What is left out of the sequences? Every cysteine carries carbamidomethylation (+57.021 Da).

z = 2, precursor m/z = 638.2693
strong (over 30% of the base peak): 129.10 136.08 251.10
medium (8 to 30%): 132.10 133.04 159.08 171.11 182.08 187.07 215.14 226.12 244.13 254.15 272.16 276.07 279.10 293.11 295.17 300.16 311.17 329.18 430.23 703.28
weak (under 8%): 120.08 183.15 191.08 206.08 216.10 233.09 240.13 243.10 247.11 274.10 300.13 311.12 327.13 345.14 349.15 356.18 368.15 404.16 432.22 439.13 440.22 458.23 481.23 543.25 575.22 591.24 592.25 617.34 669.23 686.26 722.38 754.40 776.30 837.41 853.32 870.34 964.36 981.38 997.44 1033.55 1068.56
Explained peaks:
132.10,y1
133.04,C(cam) immonium
136.08,Y immonium
251.10,a2
279.10,b2
295.17,y2
300.13,int NGQ
349.15,int GQY
404.16,int CDK
439.13,b3
722.38,y6
837.41,y7
853.32,b7
964.36,b8-NH3
981.38,b8
997.44,y8
Suggested sequence: DYCDKNGQYL, 99%
Modified residues: only the fixed ones | Calculated monoisotopic mass: 1274.5238 Da | Precursor error: +0.2 ppm | Share of listed intensity explained: 40% | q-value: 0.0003 | Protein: Mitochondrial Ribosomal Protein, Small (mrps-30, O61818) | Residues: 479-488 | Taxon: Caenorhabditis elegans | Neutral mass: 1274.524 Da | Order taken from the database: D1-Y2, K5-G7

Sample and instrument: The sample analysed here came from Caenorhabditis elegans. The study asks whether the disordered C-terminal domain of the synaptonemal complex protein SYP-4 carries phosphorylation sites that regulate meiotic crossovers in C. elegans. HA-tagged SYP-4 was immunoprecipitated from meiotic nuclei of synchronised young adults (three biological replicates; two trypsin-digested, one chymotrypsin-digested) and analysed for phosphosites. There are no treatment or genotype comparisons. The sample was digested using chymotrypsin.